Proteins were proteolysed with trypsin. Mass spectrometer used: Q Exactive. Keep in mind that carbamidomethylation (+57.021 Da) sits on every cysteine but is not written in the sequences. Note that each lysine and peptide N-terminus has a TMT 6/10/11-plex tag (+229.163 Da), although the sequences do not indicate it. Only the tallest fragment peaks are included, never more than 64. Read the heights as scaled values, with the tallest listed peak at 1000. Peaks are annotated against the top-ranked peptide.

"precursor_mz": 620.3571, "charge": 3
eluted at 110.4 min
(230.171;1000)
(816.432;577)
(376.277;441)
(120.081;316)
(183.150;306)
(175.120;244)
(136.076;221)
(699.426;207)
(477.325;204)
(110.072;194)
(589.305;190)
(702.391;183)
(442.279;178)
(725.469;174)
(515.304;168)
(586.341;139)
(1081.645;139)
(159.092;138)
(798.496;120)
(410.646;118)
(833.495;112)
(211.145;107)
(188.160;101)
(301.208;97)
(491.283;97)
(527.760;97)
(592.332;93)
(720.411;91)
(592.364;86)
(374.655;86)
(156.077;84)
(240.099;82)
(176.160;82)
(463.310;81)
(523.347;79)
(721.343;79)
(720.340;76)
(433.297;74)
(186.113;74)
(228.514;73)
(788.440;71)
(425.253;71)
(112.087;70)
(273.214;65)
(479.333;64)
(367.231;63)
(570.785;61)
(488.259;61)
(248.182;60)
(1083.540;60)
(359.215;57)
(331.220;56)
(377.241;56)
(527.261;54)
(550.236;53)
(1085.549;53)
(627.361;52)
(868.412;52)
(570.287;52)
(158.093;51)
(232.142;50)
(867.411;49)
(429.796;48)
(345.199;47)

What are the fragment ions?
376.28 y1 +K; 477.33 y2 +T; 720.41 y4 +QD; 833.50 y5 +I; 359.22 b1 +E; 488.26 b2 +E; 589.31 b3 +T; 702.39 b4 +L; 816.43 b5 +N; 331.22 a1; 788.44 a5; 230.17 cleaved tag

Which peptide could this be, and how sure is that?
EETLNPIIQDTK
Confidence: near certain
Other contenders: n/a